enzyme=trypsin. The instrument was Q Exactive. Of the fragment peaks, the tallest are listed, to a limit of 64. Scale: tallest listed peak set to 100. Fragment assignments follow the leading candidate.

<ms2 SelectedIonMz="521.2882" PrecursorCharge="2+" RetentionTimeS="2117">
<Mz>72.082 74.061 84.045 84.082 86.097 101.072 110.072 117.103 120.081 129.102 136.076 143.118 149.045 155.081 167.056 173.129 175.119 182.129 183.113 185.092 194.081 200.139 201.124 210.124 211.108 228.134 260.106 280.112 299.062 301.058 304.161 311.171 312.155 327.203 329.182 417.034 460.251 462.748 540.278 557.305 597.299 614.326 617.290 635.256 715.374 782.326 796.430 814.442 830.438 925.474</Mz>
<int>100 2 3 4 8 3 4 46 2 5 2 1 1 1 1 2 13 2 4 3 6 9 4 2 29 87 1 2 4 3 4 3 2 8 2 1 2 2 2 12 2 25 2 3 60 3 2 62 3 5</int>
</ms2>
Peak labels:
y1	175.119
y2	304.161
y4	460.251
y5	557.305
y6	614.326
y7	715.374
y8	814.442
b2	228.134
b3	327.203
y5-NH3	540.278
y6-NH3	597.299
y8-H2O	796.430
y9-NH3	925.474
y9-H2O++	462.748
b2-H2O	210.124
b2-NH3	211.108
a2	200.139
int GP	155.081
int VT-CO	173.129
int VT-H2O	183.113
int VT	201.124
int GPGV	311.171
int QVT	329.182
Imm-V	72.082
Imm-T	74.061
Imm-E-H2O	84.045
Imm-Q	101.072
Match: VQVTGPGVER [almost certain]
Mods: none | Formula: C44H76N14O15 | Calculated monoisotopic mass: 1040.5615 Da | Backbone bonds with an ion: 7 of 9 | Residues the ladder does not order: V1-Q2, G7-V8